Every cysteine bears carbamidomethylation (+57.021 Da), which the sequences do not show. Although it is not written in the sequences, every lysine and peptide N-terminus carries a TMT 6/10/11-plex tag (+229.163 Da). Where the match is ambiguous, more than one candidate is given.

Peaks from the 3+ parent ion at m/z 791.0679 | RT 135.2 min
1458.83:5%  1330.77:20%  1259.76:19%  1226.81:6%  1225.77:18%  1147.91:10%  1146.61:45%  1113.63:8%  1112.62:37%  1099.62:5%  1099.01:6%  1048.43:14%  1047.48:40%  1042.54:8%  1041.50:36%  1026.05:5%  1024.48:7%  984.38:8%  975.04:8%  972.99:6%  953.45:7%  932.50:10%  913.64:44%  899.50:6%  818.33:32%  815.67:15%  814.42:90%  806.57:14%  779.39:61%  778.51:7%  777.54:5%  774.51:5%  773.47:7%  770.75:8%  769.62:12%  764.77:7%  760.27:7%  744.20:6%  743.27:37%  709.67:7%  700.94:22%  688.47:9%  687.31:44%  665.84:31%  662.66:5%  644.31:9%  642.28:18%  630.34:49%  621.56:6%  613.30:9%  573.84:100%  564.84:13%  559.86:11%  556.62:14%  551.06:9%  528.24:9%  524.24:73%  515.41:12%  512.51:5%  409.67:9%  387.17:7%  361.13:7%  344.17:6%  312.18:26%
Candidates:
* AASDLMNDVLAQVATNTDHR	0.99
Modified residues: only the fixed ones
Calculated monoisotopic mass: 2370.1801 Da
Share of listed intensity explained: 79%
Cleavages seen: 16 of 19
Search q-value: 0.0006
Taxon: Paratrimastix pyriformis
Precursor neutral mass: 2370.182 Da
Order not fixed by the main ion series: A1-D4
Peak labels: 312.18 y2; 528.24 y4; 642.28 y5; 743.27 y6; 814.42 y7; 1041.50 y9; 1112.62 y10; 1225.77 y11; 613.30 y11^2+; 777.54 y14^2+; 899.50 y16^2+; 687.31 b5; 818.33 b6; 932.50 b7; 1047.48 b8; 524.24 b8^2+; 1146.61 b9; 573.84 b9^2+; 1259.76 b10; 630.34 b10^2+; 1330.77 b11; 665.84 b11^2+; 1458.83 b12; 779.39 b13^2+; 972.99 b17^2+; 1099.01 b19^2+; 1024.48 y9-NH3; 621.56 b10-H2O^2+; 409.67 y11^3+ or b6^2+; 913.64 y8 or b16-H2O^2+; 688.47 b5 13C; 744.20 y6 13C; 1042.54 y9 13C; 1048.43 b8 13C; 1113.63 y10 13C; 1226.81 y11 13C

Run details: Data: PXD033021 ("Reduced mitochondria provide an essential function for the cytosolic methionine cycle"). organism=Paratrimastix pyriformis. Experimental condition: material: cells; tmt channels: differential centrifugation subcellular fractions (LOPIT). Enzymatic digestion was performed using trypsin. For these measurements the instrument was Orbitrap Fusion and fragmentation was done by CID. Expect fragment mass errors of up to 0.5 m/z.